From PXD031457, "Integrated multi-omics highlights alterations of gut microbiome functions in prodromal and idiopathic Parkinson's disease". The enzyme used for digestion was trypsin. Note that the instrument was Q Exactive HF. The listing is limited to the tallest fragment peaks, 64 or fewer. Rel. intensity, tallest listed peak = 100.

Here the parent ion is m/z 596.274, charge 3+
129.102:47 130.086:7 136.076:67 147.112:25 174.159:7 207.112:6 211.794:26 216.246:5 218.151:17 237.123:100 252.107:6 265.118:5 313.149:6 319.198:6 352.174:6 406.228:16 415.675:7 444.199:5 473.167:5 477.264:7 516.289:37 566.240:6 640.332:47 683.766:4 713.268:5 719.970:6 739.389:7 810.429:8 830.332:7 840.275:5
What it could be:
1. TYGGHGEQM[Oxidation]AVYASTAK, almost certain, 99%
Mods: oxidation on M9; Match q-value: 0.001; Measured neutral mass: 1785.800 Da; Order taken from the database: T1-Y2, G3-Q8
Explained peaks:
129.102 47 y(1)-H2O
130.086 7 y(1)-NH3
136.076 67 Imm-Y
147.112 25 y(1)
174.159 7 n/a
207.112 6 n/a
211.794 26 n/a
216.246 5 n/a
218.151 17 y(2)
237.123 100 a(2)
252.107 6 GGH internal
265.118 5 b(2)
313.149 6 n/a
319.198 6 y(3)
352.174 6 n/a
406.228 16 y(4)
415.675 7 b(8)++
444.199 5 n/a
473.167 5 n/a
477.264 7 y(5)
516.289 37 n/a
566.240 6 n/a
640.332 47 y(6)
683.766 4 n/a
713.268 5 n/a
719.970 6 n/a
739.389 7 y(7)
810.429 8 y(8)
830.332 7 b(8)
840.275 5 n/a